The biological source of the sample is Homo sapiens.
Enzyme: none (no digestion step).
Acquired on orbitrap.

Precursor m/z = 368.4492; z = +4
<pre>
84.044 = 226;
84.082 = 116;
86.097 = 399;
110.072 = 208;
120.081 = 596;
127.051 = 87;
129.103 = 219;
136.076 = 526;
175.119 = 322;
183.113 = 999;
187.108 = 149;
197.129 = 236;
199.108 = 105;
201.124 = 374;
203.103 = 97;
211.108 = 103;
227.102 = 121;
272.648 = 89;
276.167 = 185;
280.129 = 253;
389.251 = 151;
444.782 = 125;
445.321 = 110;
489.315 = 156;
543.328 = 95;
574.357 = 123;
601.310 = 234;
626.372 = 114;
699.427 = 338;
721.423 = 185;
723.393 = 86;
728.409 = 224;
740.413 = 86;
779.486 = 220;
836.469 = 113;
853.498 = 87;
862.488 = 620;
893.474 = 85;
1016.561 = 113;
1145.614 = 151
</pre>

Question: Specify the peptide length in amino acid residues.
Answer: Number of residues: 12.

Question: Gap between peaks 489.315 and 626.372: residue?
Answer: The gap equals 137.057 and corresponds to histidine (H), which has a residue mass of 137.059.

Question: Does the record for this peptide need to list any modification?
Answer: No, nothing to report.

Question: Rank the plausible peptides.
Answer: EVPEYLNHVSKR 99%

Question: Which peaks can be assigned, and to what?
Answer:
84.04 → imm E-H2O
84.08 → imm K-NH3
86.10 → imm L/I
110.07 → imm H
136.08 → imm Y
175.12 → y1
201.12 → a2
211.11 → b2-H2O
489.32 → y4
626.37 → y5
723.39 → y6-NH3
740.41 → y6
836.47 → y7-NH3
853.50 → y7
1016.56 → y8
1145.61 → y9

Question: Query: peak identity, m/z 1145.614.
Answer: m/z 1145.614: y9, the last 9 residues (EYLNHVSKR), charge 1+.

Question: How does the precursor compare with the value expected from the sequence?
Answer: The theoretical m/z is 368.4479, which gives an error of +3.4 ppm.